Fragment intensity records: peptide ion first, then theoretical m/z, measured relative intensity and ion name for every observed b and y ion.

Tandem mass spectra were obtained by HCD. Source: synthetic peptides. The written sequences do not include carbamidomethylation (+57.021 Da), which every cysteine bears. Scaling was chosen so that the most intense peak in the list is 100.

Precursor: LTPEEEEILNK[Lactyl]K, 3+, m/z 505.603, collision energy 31
147.113	40	y1
215.139	57	b2
287.682	17	y4^2
344.224	11	y5^2
347.229	41	y2
441.234	11	b4
461.272	88	y3
570.277	6	b5
574.356	100	y4
650.835	33	y10^2
687.440	27	y5
699.320	16	b6
816.483	6	y6
828.362	13	b7
941.446	5	b8
945.525	6	y7
1074.568	7	y8
1203.610	3	y9
1368.689	1	b11

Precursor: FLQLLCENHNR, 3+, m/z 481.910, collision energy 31
175.119	35	y1
213.614	4	y3^2
261.160	45	b2
270.635	4	y4^2
289.162	31	y2
415.172	71	y6^2
426.221	31	y3
471.714	60	y7^2
502.302	3	b4
528.256	43	y8^2
540.264	34	y4
592.285	19	y9^2
648.828	10	y10^2
669.306	58	y5
829.337	100	y6
942.421	75	y7
1055.505	13	y8
1269.604	1	b10

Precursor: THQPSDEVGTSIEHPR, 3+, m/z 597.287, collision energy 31
175.119	38	y1
239.114	38	b2
272.172	28	y2
276.132	8	b5^2
326.182	3	y5^2
333.646	2	b6^2
367.172	21	b3
369.698	4	y6^2
398.167	2	b7^2
409.231	19	y3
420.222	1	y7^2
448.733	11	y8^2
464.225	4	b4
476.212	1	b9^2
526.736	3	b10^2
538.273	17	y4
651.357	12	y5
666.284	2	b6
738.389	10	y6
776.374	100	y14^2
795.327	13	b7
839.437	9	y7
894.395	2	b8
896.458	20	y8
995.527	5	y9
1326.628	1	y12
1381.623	2	b13